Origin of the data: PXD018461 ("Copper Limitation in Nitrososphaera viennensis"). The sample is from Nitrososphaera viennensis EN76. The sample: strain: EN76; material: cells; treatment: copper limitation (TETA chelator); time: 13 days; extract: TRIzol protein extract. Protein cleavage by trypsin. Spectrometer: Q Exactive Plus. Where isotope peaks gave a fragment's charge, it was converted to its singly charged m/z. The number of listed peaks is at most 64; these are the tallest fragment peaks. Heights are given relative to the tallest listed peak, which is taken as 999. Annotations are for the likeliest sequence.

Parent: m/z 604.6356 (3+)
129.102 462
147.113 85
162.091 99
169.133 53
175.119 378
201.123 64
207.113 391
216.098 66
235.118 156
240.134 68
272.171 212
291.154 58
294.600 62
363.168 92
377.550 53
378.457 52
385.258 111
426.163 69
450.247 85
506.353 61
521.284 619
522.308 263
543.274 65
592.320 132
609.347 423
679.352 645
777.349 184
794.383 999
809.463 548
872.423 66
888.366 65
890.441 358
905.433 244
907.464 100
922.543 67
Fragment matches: 175.119: y(1) | 450.247: y(3) | 521.284: y(4) | 592.320: y(5) | 679.352: y(6) | 794.383: y(7) | 907.464: y(8) | 363.168: b(3) | 905.433: b(8) | 777.349: y(7)-NH3 | 890.441: y(8)-NH3 | 207.113: a(2) | 216.098: int. SQ
Potential peptides: {"FSQAEKDVIDSAAFQR": "confident"}
Modified residues: none
Formula: C79H122N22O27
Calculated mass: 1810.8850 Da
Mass error: -0.0 ppm
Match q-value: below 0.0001
Species: Nitrososphaera viennensis